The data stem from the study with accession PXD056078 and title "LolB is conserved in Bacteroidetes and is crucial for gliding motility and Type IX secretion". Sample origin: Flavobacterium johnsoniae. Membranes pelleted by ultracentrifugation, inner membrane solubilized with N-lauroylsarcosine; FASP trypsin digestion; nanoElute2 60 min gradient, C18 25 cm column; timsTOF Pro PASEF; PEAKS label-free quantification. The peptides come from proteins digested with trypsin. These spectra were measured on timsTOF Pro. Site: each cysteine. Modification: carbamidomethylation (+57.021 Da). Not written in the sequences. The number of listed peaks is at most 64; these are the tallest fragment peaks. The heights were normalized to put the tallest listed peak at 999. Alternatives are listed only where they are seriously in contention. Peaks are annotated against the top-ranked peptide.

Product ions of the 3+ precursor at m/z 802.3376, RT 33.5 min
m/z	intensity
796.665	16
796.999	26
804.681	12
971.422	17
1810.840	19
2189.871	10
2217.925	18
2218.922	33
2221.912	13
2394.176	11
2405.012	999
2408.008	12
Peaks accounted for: 971.422 [y18(2+)]; 2218.922 [y20]; 796.665 [p-NH3(3+)]; 2405.012 [p]; 796.999 [p-NH3(3+) iso1]
Assignment: ADYNMSVGQSELASGQAYYNAK and a calcium ion in place of two protons (+37.947 Da), position not fixed by the fragments
Assignment confidence: very low
Next best: none found
Observed mass: 2403.991 Da